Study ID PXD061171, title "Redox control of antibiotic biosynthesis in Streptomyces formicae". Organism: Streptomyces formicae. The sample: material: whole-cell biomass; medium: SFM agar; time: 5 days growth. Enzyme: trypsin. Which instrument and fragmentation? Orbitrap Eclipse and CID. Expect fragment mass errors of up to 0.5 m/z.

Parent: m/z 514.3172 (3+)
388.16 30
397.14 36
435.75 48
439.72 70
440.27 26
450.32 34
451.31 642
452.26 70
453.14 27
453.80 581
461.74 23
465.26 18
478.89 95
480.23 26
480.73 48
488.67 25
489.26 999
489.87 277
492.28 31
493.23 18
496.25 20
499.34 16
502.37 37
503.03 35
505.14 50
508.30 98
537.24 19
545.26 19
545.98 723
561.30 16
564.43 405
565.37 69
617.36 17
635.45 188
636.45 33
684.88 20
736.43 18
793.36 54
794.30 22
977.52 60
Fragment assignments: 451.31: y1 +K[TMTpro], 564.43: y2 +L, 635.45: y3 +A, 736.43: b4, 793.36: b5 +G, 397.14: b5²⁺, 453.80: b6²⁺ +L, 977.52: b7 +A, 489.26: b7²⁺, 545.98: b8²⁺ +L, 388.16: b5-H2O²⁺, 480.23: b7-H2O²⁺, 508.30: p-H2O³⁺, 452.26: y1+i, 565.37: y2+i, 636.45: y3+i, 794.30: b5+i
Suggested sequence: [TMTpro]-LNGM[Oxidation]GLALK[TMTpro]
Match probability: 99%
Chemical formula: C56[13C]14H123N13[15N]4O18S | Calculated monoisotopic mass: 1539.9304 Da | Intensity explained: 80% | Backbone bonds with an ion: 5 of 8 | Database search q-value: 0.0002 | Protein: DNA-directed RNA polymerase subunit alpha (rpoA, A0A291QDG2) | Position in protein: 301-309 | Protein's organism: Streptomyces formicae